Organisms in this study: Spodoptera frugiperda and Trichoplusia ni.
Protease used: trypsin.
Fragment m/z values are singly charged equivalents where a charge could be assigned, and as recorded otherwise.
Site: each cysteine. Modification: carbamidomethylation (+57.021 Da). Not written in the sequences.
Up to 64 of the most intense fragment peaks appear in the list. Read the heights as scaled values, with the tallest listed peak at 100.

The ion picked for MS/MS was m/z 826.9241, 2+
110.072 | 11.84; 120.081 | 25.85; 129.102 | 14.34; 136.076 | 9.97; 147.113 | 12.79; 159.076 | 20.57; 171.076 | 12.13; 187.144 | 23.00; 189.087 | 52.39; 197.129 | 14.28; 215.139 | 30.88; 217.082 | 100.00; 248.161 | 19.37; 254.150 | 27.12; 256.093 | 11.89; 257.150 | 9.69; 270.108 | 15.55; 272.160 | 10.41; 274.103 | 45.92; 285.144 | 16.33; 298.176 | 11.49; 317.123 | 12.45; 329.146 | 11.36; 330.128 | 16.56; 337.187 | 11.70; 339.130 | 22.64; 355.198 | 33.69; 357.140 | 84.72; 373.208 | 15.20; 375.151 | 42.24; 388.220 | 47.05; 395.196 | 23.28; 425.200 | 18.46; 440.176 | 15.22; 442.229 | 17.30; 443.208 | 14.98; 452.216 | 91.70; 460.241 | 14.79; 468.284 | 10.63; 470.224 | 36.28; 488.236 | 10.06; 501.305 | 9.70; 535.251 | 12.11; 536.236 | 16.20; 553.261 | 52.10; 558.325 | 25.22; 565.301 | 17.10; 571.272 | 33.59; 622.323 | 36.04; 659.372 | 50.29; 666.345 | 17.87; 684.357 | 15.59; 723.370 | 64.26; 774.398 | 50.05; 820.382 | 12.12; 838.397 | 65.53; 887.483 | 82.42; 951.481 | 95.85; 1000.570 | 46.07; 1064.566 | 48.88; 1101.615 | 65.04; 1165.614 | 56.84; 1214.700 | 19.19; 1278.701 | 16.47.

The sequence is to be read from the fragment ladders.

A precursor at m/z 826.9241 with charge 2+ means a neutral mass of 1651.834 Da.

The y series goes from the C-terminus, and its starting value is water plus a proton (19.018):
y1 147.113: +128.095 = K
y2 248.161: +101.048 = T
y3 395.196: +147.035 = M(+15.99)
y4 452.216: +57.020 = G
y5 565.301: +113.085 = L/I
y6 622.323: +57.022 = G
y7 723.370: +101.047 = T
y8 838.397: +115.027 = D
y9 951.481: +113.084 = L/I
y10 1064.566: +113.085 = L/I
y11 1165.614: +101.048 = T
y12 1278.701: +113.087 = L/I
What is left from the last y ion to MH+: 374.14 = a gap (residues unknown)

b ions read from the N-terminal end; the starting point is a proton (1.007):
b2 217.082: +216.075 = a gap, perhaps D + T, or E + S
b3 274.103: +57.021 = G
b4 375.151: +101.048 = T
b5 488.236: +113.085 = L/I

Together the steps give [gap 216.075]GTLTLLDTGLGM(+15.99)TK, with each open stretch written as its mass. L is written for L/I.

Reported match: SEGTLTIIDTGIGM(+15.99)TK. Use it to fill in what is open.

SE accounts for the 216.075 gap (calc. 216.075).
Its calculated mass is 1651.834 Da, and the precursor gives 1651.834.

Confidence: 99%
Annotated peaks: 147.113 -> y1 +K; 248.161 -> y2 +T; 395.196 -> y3 +M(+15.99); 452.216 -> y4 +G; 565.301 -> y5 +I; 622.323 -> y6 +G; 723.370 -> y7 +T; 838.397 -> y8 +D; 951.481 -> y9 +I; 1064.566 -> y10 +I; 1165.614 -> y11 +T; 1278.701 -> y12 +L; 217.082 -> b2 +SE; 274.103 -> b3 +G; 375.151 -> b4 +T; 488.236 -> b5 +L; 129.102 -> y1-H2O; 388.220 -> y4-CH4SO; 501.305 -> y5-CH4SO; 558.325 -> y6-CH4SO; 659.372 -> y7-CH4SO; 820.382 -> y8-H2O; 887.483 -> y9-CH4SO; 1000.570 -> y10-CH4SO; 1101.615 -> y11-CH4SO; 1214.700 -> y12-CH4SO; 774.398 -> y15-H2O^2; 256.093 -> b3-H2O; 357.140 -> b4-H2O; 470.224 -> b5-H2O; 571.272 -> b6-H2O; 684.357 -> b7-H2O; 189.087 -> a2; 460.241 -> a5; 159.076 -> int GT; 187.144 -> int TL-CO; 197.129 -> int TL-H2O; 215.139 -> int TL; 254.150 -> int GTL-H2O; 272.160 -> int GTL; 373.208 -> int GTLT